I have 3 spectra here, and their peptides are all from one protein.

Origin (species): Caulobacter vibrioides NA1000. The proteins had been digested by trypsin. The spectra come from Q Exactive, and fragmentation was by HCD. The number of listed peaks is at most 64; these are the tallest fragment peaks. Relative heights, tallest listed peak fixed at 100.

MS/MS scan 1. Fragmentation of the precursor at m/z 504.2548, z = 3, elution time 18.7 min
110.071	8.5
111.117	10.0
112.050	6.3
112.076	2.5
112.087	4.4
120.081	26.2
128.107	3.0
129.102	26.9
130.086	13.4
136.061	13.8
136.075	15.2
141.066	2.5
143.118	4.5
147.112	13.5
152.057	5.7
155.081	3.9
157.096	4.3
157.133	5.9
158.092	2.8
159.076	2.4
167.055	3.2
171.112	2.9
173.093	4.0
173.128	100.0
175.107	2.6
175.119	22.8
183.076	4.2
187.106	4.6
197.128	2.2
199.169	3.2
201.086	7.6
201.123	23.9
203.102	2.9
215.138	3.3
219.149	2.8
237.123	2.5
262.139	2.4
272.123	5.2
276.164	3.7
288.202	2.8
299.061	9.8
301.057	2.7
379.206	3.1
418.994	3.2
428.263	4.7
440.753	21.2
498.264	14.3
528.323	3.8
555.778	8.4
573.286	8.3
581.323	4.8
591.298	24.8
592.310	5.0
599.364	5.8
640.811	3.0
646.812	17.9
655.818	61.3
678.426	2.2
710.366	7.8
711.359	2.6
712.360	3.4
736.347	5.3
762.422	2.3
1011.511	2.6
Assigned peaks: y1 at 175.119 | y7^2 at 440.753 | y8^2 at 498.264 | y9^2 at 555.778 | y10^2 at 591.298 | y11^2 at 655.818 | y12^2 at 712.360 | b2 at 201.123 | y1-17 at 158.092 | y4-17 at 528.323 | y5-17 at 599.364 | y6-17 at 762.422 | y11-18^2 at 646.812 | a2 at 173.128 | internal-AT-18 at 155.081 | internal-AT at 173.093 | internal-EA-18 at 183.076 | internal-TL-18 at 197.128 | internal-EA at 201.086 | internal-TL at 215.138 | immonium R-17 at 112.087 | immonium Y at 136.075
Top hit: SLEADDTYATLRR - very strong

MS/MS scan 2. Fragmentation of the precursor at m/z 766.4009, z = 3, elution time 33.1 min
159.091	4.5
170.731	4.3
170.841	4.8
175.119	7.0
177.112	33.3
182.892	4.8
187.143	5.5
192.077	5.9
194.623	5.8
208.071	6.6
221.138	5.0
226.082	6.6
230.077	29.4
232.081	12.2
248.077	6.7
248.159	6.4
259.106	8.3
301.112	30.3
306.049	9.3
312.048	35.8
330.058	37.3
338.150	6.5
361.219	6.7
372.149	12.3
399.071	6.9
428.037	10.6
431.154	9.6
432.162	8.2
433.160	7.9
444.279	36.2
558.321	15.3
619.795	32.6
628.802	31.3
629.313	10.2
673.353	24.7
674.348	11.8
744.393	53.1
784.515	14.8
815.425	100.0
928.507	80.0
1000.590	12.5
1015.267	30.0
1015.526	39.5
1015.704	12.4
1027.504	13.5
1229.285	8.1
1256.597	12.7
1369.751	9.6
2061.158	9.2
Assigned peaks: y2 at 248.159 | y4 at 444.279 | y5 at 558.321 | y6 at 673.353 | y7 at 744.393 | y8 at 815.425 | y9 at 928.507 | b2 at 230.077 | b3 at 301.112 | b4 at 372.149 | b9 at 1027.504 | b11 at 1256.597 | b11^2 at 628.802 | b11-18^2 at 619.795 | immonium W at 159.091
Top hit: DNAAAWREIQTILAADNPVTK - very strong

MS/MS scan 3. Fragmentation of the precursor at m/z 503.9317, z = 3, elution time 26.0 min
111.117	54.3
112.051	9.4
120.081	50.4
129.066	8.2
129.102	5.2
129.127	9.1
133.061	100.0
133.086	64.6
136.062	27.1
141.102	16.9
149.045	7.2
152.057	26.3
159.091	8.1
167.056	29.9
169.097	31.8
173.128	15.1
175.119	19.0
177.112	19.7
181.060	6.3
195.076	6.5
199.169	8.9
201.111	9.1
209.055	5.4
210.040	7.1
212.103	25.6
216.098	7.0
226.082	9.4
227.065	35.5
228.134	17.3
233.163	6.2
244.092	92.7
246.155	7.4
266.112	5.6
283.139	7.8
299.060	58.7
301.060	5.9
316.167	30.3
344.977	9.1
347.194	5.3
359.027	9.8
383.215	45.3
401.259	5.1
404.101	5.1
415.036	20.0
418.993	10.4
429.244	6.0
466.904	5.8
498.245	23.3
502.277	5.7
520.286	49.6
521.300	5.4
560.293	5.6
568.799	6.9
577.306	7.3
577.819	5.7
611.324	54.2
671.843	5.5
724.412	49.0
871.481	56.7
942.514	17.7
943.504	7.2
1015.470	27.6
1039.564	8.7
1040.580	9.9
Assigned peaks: y1 at 175.119 | y2 at 246.155 | y3 at 383.215 | y4 at 498.245 | y5 at 611.324 | y6 at 724.412 | y7 at 871.481 | y8 at 942.514 | y9 at 1039.564 | y9^2 at 520.286 | y10^2 at 577.306 | b2 at 244.092 | y10-17^2 at 568.799 | b2-18 at 226.082 | b2-17 at 227.065 | a2 at 216.098 | internal-PA-28 at 141.102 | internal-PA at 169.097 | internal-NP at 212.103 | internal-IN at 228.134 | internal-NPA at 283.139 | internal-PAF at 316.167 | immonium F at 120.081
Top hit: DQINPAFLLDHAR - very strong

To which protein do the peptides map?
N-succinylarginine dihydrolase 1 (astB1, Q9AAL4).

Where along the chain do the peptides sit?
SLEADDTYATLRR (138-150), DNAAAWREIQTILAADNPVTK (317-337), DQINPAFLLDHAR (368-380).

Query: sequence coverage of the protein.
The covered part amounts to 47 of 426 residues (11%).